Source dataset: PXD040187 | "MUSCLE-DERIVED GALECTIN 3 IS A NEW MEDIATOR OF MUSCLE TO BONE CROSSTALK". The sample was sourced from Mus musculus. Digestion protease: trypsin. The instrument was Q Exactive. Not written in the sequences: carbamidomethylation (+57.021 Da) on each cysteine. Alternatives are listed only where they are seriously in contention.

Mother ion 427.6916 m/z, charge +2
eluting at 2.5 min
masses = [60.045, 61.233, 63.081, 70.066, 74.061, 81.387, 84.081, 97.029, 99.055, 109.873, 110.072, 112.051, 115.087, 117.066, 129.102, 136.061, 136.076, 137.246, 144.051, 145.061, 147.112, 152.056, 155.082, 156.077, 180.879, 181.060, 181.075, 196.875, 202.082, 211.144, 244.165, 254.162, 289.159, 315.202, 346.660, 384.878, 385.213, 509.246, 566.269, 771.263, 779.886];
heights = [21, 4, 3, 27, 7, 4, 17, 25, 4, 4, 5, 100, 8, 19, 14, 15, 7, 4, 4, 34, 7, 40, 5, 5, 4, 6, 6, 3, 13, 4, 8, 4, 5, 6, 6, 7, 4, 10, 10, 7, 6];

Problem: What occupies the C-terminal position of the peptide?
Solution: Arginine, written R.

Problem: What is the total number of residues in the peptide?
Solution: The peptide has 10 residues.

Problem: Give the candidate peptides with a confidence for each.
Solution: SGGSGGYGGR
Chance of being right: 99%
Not ruled out: n/a

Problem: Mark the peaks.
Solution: 60.045 (a1) | 117.066 (a2) | 136.076 (imm(Y)) | 145.061 (b2) | 202.082 (b3) | 289.159 (y3) | 346.660 (y8-H2O++) | 509.246 (y5) | 566.269 (y6)

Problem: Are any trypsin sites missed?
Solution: There are none.